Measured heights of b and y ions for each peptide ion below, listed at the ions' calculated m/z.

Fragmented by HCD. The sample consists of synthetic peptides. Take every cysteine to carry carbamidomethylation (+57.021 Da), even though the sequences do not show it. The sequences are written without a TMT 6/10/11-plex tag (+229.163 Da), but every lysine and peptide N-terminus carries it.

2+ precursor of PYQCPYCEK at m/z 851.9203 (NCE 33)
327.2230 = 3% "b1+"
376.2757 = 53% "y1+"
490.2863 = 44% "b2+"
505.3183 = 18% "y2+"
618.3448 = 61% "b3+"
665.3490 = 24% "y3+"
778.3755 = 68% "b4+"
828.4123 = 9% "y4+"
875.4283 = 3% "b5+"
925.4651 = 100% "y5+"
1038.4916 = 8% "b6+"
1085.4957 = 40% "y6+"
1198.5222 = 6% "b7+"
1213.5543 = 15% "y7+"
1327.5648 = 11% "b8+"
1376.6177 = 9% "y8+"

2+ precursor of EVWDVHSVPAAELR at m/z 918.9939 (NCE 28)
175.1190 = 25% "y1+"
288.2030 = 50% "y2+"
359.2128 = 50% "b1+"
458.2812 = 50% "b2+"
656.3726 = 75% "y6+"
759.3875 = 100% "b4+"
842.4730 = 25% "y8+"
858.4559 = 50% "b5+"
979.5320 = 50% "y9+"
1078.6003 = 50% "y10+"

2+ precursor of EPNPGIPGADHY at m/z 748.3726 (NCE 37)
182.0812 = 9% "y1+"
319.1401 = 41% "y2+"
359.2128 = 66% "b1+"
434.1670 = 10% "y3+"
456.2656 = 8% "b2+"
505.2041 = 4% "y4+"
562.2256 = 7% "y5+"
570.3085 = 59% "b3+"
659.2784 = 69% "y6+"
667.3613 = 8% "b4+"
724.3827 = 100% "b5+"
837.4668 = 52% "b6+"
926.4366 = 8% "y9+"
991.5410 = 3% "b8+"
1062.5781 = 2% "b9+"
1137.5323 = 4% "y11+"
1177.6051 = 12% "b10+"

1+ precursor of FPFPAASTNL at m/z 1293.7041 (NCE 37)
246.1448 = 4% "y2+"
347.1925 = 1% "y3+"
377.2386 = 100% "b1+"
474.2914 = 26% "b2+"
621.3598 = 36% "b3+"
673.3515 = 9% "y7+"
718.4125 = 2% "b4+"
789.4497 = 11% "b5+"
820.4199 = 1% "y8+"
860.4868 = 5% "b6+"
917.4727 = 2% "y9+"
947.5188 = 2% "b7+"

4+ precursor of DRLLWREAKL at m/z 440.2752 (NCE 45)
132.1019 = 30% "y1+"
251.1528 = 88% "b2++"
307.6948 = 18% "b3++"
345.1971 = 100% "b1+"
357.2205 = 16% "b6+++"
364.2368 = 37% "b4++"
423.2740 = 12% "y5++"
457.2765 = 44% "b5++"
471.9679 = 11% "y9+++"
489.3598 = 52% "y2+"
516.3136 = 76% "y6++"
535.3270 = 23% "b6++"
560.3969 = 33% "y3+"
572.8557 = 53% "y7++"
629.3976 = 28% "y8++"
635.3669 = 37% "b8++"
689.4395 = 33% "y4+"
727.4664 = 7% "b4+"
913.5457 = 8% "b5+"

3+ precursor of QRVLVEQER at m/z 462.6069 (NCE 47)
175.1190 = 100% "y1+"
257.6686 = 40% "b2++"
304.1616 = 11% "y2+"
307.2028 = 11% "b3++"
358.2288 = 39% "b1+"
363.7448 = 30% "b4++"
413.2790 = 17% "b5++"
432.2201 = 27% "y3+"
477.8003 = 25% "b6++"
541.8296 = 4% "b7++"
561.2627 = 35% "y4+"
606.3509 = 5% "b8++"
660.3311 = 26% "y5+"
726.4824 = 4% "b4+"
773.4152 = 21% "y6+"
872.4836 = 13% "y7+"
954.5934 = 3% "b6+"

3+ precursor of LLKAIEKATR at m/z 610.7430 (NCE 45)
175.1190 = 100% "y1+"
276.1666 = 8% "y2+"
343.2543 = 69% "b1+"
347.2037 = 9% "y3+"
352.7345 = 9% "y4++"
407.3018 = 9% "b3++"
442.8203 = 18% "b4++"
456.3383 = 30% "b2+"
499.3623 = 4% "b5++"
509.3163 = 6% "y7++"
563.8837 = 8% "b6++"
687.9453 = 7% "y8++"
704.4617 = 22% "y4+"
742.5126 = 6% "b7++"
744.4873 = 15% "y9++"
813.5963 = 10% "b3+"
833.5042 = 11% "y5+"
884.6334 = 6% "b4+"
946.5883 = 11% "y6+"
997.7174 = 6% "b5+"
1017.6254 = 20% "y7+"

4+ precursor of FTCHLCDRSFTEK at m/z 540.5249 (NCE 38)
376.2757 = 42% "y1+"
377.2386 = 14% "b1+"
388.1916 = 23% "b4++"
440.5444 = 3% "b8+++"
444.7336 = 5% "b5++"
469.5551 = 5% "b9+++"
478.2863 = 26% "b2+"
498.7874 = 25% "y6++"
507.9276 = 7% "y10+++"
518.5779 = 2% "b10+++"
524.7489 = 3% "b6++"
556.3009 = 11% "y7++"
582.2624 = 5% "b7++"
606.3660 = 20% "y3+"
636.3162 = 100% "y8++"
638.3170 = 72% "b3+"
692.8583 = 87% "y9++"
753.4344 = 6% "y4+"
761.3877 = 18% "y10++"
775.3759 = 12% "b4+"
777.3632 = 4% "b10++"
840.4664 = 9% "y5+"
891.9269 = 4% "y12++"
892.4083 = 4% "b12++"
1163.5176 = 2% "b7+"

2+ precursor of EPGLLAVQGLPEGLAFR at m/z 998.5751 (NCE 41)
175.1190 = 32% "y1+"
322.1874 = 6% "y2+"
359.2128 = 100% "b1+"
393.2245 = 7% "y3+"
456.2656 = 7% "b2+"
506.3085 = 4% "y4+"
513.2870 = 26% "b3+"
563.3300 = 49% "y5+"
626.3711 = 36% "b4+"
692.3726 = 2% "y6+"
739.4551 = 29% "b5+"
789.4254 = 31% "y7+"
810.4922 = 33% "b6+"
902.5094 = 6% "y8+"
909.5607 = 12% "b7+"
959.5309 = 20% "y9+"
1037.6193 = 5% "b8+"
1087.5895 = 15% "y10+"
1094.6407 = 10% "b9+"
1186.6578 = 15% "y11+"
1207.7247 = 3% "b10+"
1257.6949 = 22% "y12+"
1370.7791 = 11% "y13+"
1483.8632 = 2% "y14+"
1540.8846 = 4% "y15+"
1637.9374 = 29% "y16+"

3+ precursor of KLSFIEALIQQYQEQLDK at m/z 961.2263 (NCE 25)
376.2757 = 44% "y1+"
491.3027 = 22% "y2+"
604.3867 = 22% "y3+"
624.3918 = 33% "b7++"
680.9338 = 100% "b8++"
704.8671 = 22% "y9++"
732.4453 = 22% "y4+"
737.4759 = 78% "b9++"
801.5052 = 56% "b10++"
861.4879 = 22% "y5+"
865.5345 = 67% "b11++"
947.0662 = 33% "b12++"
989.5465 = 33% "y6+"
1011.0954 = 22% "b13++"
1075.6167 = 22% "b14++"
1139.6460 = 11% "b15++"
1152.6099 = 33% "y7+"
1196.1880 = 22% "b16++"
1408.7269 = 22% "y9+"
1473.9445 = 11% "b9+"

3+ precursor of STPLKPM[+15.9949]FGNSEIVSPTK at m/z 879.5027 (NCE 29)
287.6917 = 3% "y3++"
317.2022 = 19% "b1+"
376.2757 = 38% "y1+"
418.2499 = 38% "b2+"
477.3234 = 6% "y2+"
493.3260 = 66% "b5++"
574.3762 = 100% "y3+"
615.3701 = 6% "b7++"
628.3867 = 12% "b4+"
661.4082 = 94% "y4+"
688.9042 = 6% "b8++"
717.4150 = 6% "b9++"
760.4766 = 62% "y5+"
774.4365 = 12% "b10++"
817.9525 = 6% "b11++"
826.4318 = 6% "y13++"
873.5607 = 25% "y6+"
882.4738 = 38% "b12++"
939.0158 = 31% "b13++"
985.6447 = 34% "b5+"
988.5500 = 16% "b14++"
1002.6033 = 12% "y7+"
1032.0660 = 9% "b15++"
1089.6353 = 12% "y8+"
1110.1292 = 12% "y16++"
1203.6782 = 6% "y9+"
1260.6997 = 12% "y10+"
1407.7681 = 6% "y11+"
1651.8563 = 12% "y13+"

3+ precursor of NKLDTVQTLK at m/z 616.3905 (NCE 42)
344.2131 = 7% "b1+"
351.2392 = 12% "b2++"
376.2757 = 42% "y1+"
407.7812 = 6% "b3++"
465.2946 = 100% "b4++"
489.3598 = 20% "y2+"
515.8185 = 31% "b5++"
565.3527 = 15% "b6++"
590.4075 = 24% "y3+"
629.3820 = 17% "b7++"
679.9058 = 4% "b8++"
718.4661 = 15% "y4+"
752.4792 = 2% "y9++"
817.5345 = 6% "y5+"
918.5822 = 12% "y6+"
929.5820 = 7% "b4+"
1030.6298 = 4% "b5+"
1033.6091 = 3% "y7+"
1129.6981 = 2% "b6+"
1146.6931 = 2% "y8+"
1257.7567 = 1% "b7+"